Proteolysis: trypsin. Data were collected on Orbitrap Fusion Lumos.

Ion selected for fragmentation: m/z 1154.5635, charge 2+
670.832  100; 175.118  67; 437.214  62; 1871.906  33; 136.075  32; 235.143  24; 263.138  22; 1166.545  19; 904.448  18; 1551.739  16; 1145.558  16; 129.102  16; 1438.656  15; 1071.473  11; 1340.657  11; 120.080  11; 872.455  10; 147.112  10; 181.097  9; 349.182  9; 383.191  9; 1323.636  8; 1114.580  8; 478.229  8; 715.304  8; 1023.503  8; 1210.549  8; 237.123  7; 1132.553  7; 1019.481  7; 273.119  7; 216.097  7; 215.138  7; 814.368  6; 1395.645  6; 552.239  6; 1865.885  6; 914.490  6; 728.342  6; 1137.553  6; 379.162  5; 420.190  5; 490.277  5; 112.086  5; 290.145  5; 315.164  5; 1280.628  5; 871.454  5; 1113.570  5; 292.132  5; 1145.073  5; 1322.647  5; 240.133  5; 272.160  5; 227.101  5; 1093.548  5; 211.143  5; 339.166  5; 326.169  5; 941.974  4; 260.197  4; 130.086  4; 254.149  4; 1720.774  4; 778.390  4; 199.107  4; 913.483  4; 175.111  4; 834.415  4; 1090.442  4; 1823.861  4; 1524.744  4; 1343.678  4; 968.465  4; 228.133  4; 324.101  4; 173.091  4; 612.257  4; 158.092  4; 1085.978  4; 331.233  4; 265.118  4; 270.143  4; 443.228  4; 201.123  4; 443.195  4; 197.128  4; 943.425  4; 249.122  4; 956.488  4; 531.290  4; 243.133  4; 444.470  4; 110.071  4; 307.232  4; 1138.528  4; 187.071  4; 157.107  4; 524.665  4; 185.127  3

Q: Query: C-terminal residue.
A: Arginine, i.e. R.

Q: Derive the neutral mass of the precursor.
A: Neutral mass: 2307.112 Da; formula: (m/z − 1.00728) × 2.

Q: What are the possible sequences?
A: YVYTNVIDLREQVYDFDR
Confidence: high, 99%

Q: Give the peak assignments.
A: 112.086 is immonium R-NH3 | 120.080 is immonium F | 136.075 is immonium Y | 157.107 is y1-H2O | 158.092 is y1-NH3 | 175.118 is y1 | 216.097 is int. TN | 228.133 is int. QV | 235.143 is a2 | 237.123 is int. YT-CO | 263.138 is b2 | 265.118 is int. YT | 273.119 is y2-NH3 | 290.145 is y2 | 315.164 is int. TNV | 379.162 is int. YTN | 420.190 is y3-NH3 | 437.214 is y3 | 478.229 is int. VYTN | 552.239 is y4 | 670.832 is y10²⁺ | 715.304 is y5 | 728.342 is y11²⁺ | 814.368 is y6 | 834.415 is y13²⁺ | 941.974 is y15²⁺ | 968.465 is b8 | 1023.503 is y16²⁺ | 1071.473 is y8 | 1145.558 is prec-H2O²⁺ | 1210.549 is y9-NH3 | 1322.647 is y10-H2O | 1323.636 is y10-NH3 | 1340.657 is y10 | 1438.656 is y11-NH3 | 1551.739 is y12-NH3 | 1865.885 is y15-NH3 | 1871.906 is b15